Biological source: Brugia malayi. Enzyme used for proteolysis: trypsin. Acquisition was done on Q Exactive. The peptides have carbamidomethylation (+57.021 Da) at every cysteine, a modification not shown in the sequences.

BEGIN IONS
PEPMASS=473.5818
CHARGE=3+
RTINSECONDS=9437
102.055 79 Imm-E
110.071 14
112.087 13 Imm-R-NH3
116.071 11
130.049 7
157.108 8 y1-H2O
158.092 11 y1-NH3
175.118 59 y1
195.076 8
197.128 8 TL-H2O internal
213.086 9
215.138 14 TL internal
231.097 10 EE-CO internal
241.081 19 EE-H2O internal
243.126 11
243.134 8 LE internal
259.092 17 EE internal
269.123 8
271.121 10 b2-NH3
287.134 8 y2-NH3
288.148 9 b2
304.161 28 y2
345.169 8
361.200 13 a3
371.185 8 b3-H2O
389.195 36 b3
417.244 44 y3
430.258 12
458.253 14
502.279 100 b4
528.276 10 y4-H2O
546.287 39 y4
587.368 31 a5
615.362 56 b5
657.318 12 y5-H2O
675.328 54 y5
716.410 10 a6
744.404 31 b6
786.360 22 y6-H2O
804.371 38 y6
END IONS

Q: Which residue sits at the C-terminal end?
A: Arginine, R.

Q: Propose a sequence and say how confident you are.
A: RMTLLEEELER
Assignment confidence: firm
Other candidates: none close

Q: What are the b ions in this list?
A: b2, b3, b4, b5 and b6.

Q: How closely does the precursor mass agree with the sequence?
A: The error is 0.0 ppm, given a calculated m/z of 473.5818.

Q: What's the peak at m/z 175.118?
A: m/z 175.118 is y1: the last residue (R), charge 1+.